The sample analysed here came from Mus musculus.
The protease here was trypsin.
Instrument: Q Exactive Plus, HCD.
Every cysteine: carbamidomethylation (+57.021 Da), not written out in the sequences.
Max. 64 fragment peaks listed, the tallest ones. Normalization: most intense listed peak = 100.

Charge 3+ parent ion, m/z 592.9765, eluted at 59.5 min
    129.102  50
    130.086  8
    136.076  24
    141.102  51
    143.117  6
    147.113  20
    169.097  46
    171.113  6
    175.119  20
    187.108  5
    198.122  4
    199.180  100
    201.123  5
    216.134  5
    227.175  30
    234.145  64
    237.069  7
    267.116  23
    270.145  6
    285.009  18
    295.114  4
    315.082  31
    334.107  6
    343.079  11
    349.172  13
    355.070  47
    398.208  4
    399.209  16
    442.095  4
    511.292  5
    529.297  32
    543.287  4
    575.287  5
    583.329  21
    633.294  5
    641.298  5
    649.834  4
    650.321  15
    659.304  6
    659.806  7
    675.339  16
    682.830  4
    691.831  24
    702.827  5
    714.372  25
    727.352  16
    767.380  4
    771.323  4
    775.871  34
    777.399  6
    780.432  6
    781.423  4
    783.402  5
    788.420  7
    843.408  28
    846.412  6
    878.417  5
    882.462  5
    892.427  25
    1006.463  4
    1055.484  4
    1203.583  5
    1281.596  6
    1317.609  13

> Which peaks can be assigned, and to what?
147.113 → y1
234.145 → y2
349.172 → y3
780.432 → y6
1281.596 → y10
641.298 → y10++
691.831 → y11++
727.352 → y12++
775.871 → y13++
227.175 → b2
882.462 → b8
129.102 → y1-H2O
130.086 → y1-NH3
216.134 → y2-H2O
682.830 → y11-H2O++
199.180 → a2
270.145 → int PAT

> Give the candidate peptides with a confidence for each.
IIPATQEEDRFKDSK (confidence 0.99)

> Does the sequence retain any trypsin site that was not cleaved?
2 found, after R10 and K12.

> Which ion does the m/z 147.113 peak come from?
Ion y1 is the peak at m/z 147.113: the last residue (K), charge 1+.

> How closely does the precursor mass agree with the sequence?
Theoretical m/z 592.9757; mass error +1.3 ppm.